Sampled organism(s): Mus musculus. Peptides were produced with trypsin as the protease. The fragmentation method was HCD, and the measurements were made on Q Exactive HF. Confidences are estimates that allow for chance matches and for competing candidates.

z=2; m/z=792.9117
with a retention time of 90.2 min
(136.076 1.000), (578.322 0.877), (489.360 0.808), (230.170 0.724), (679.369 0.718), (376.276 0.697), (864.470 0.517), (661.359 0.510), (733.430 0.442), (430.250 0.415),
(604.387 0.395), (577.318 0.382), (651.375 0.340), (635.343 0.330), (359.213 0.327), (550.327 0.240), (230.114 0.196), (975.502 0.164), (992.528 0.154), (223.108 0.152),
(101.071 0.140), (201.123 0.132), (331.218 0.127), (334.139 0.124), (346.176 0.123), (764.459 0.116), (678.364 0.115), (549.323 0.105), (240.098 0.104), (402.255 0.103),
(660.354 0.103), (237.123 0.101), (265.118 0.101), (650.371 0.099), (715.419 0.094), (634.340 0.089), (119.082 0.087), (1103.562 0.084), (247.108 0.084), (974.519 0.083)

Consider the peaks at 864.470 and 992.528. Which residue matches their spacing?
Difference 128.058, in line with glutamine (Q) (residue mass 128.059).

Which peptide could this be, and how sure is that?
1. LSYTQQMEDLK[TMT6plex] | very strong

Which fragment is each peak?
- imm(Q), 101.071
- imm(Y), 136.076
- b2, 201.123
- TQ internal, 230.114
- intact tag, 230.170
- YT-CO internal, 237.123
- YT-H2O internal, 247.108
- YT internal, 265.118
- b3-H2O, 346.176
- y1, 376.276
- y2, 489.360
- y3, 604.387
- y4-H2O, 715.419
- y4, 733.430
- y5, 864.470
- y6-H2O, 974.519
- y6-NH3, 975.502
- y6, 992.528
- y7-NH3, 1103.562

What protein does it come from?
Myosin-6 (Myh6, Q02566), residues 1308 to 1318.